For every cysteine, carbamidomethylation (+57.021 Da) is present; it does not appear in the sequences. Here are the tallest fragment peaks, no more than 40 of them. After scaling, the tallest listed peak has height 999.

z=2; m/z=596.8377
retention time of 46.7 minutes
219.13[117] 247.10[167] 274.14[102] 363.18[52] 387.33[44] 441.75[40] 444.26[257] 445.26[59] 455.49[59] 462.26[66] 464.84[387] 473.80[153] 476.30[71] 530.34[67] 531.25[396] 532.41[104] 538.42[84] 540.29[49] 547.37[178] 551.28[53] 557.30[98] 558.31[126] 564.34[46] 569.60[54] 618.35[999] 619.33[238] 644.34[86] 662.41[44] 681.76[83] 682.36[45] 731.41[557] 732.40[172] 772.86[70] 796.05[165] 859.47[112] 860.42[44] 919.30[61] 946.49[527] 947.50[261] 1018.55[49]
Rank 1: VFSQLSSGIVR (99%)
Mods: none; Calculated monoisotopic mass: 1191.6612 Da; Mass error: -0.3 ppm; Matched intensity: 85%; Bond coverage: 10 of 10; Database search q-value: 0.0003; Taxon: Trypanosoma cruzi; Measured neutral mass: 1191.661 Da; Order taken from the database: none
Explained peaks:
y6+: 618.35
y7+: 731.41
y9+: 946.49
y5+: 531.25
y9-H2O++: 464.84
y9+ iso1: 947.50
y4+: 444.26
y6+ iso1: 619.33
y10++: 547.37
y7+ iso1: 732.40
b2+: 247.10
y9++: 473.80
b5-NH3+: 558.31
a2+: 219.13
y8+: 859.47
y5+ iso1: 532.41
y2+: 274.14
b5-H2O+: 557.30
b6-H2O+: 644.34
y10-H2O++: 538.42
b4+: 462.26
b10+: 1018.55
b6+: 662.41
y3+: 387.33
y8+ iso1: 860.42

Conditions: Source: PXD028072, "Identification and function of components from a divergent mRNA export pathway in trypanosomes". Derived from Trypanosoma cruzi Dm28c. Experimental condition: strain: Dm28c; treatment: pull-down bait TcSub2. Cleavage enzyme: trypsin. MS instrument: LTQ Orbitrap XL ETD. Fragments were measured at unit resolution, so match them within 0.5 m/z.